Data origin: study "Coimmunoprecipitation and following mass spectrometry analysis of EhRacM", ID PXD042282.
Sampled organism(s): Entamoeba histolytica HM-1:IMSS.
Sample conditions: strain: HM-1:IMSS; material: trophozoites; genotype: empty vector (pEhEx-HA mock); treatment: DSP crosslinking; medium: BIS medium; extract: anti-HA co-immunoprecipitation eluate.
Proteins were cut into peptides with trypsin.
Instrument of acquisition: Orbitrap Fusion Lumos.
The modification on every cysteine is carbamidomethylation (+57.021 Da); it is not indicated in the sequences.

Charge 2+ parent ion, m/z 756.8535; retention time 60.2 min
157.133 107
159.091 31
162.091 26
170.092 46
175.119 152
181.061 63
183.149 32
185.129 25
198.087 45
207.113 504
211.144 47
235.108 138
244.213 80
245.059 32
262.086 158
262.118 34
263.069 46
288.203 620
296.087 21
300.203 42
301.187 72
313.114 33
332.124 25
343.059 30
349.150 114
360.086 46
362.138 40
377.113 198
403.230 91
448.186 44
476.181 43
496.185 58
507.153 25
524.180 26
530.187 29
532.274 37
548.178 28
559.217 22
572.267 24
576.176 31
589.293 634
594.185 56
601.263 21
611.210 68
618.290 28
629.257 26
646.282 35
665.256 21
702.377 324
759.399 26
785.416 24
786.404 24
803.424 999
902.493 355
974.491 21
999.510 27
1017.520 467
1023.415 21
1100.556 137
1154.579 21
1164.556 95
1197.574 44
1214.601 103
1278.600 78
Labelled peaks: 175.119 (y1+), 207.113 (a2+), 235.108 (b2+), 262.086 (int. NM[Oxidation]), 262.118 (int. FN), 263.069 (int. M[Oxidation]D), 288.203 (y2+), 332.124 (b3-NH3+), 349.150 (b3+), 362.138 (int. M[Oxidation]DV), 377.113 (int. NM[Oxidation]D), 403.230 (y3+), 476.181 (int. NM[Oxidation]DV), 496.185 (b4+), 524.180 (int. FNM[Oxidation]D), 532.274 (y4+), 572.267 (y5-NH3+), 589.293 (y5+), 594.185 (b5-NH3+), 611.210 (b5+), 646.282 (b6-CH4SO+), 702.377 (y6+), 785.416 (y7-H2O+), 786.404 (y7-NH3+), 803.424 (y7+), 902.493 (y8+), 999.510 (y9-H2O+), 1017.520 (y9+), 1100.556 (y10-CH4SO+), 1164.556 (y10+), 1214.601 (y11-CH4SO+), 1278.600 (y11+)
Candidate: SFNM[Oxidation]DVTIGEDLR
Confidence in the match: secure, 99%
Modifications: oxidation on M4
Precursor mass error: -0.1 ppm
Explained intensity: 83%
Protein match: C2 domain containing protein (EHI_059860, C4M344)
Protein positions: 53-65
Order not shown by the fragments: S1-F2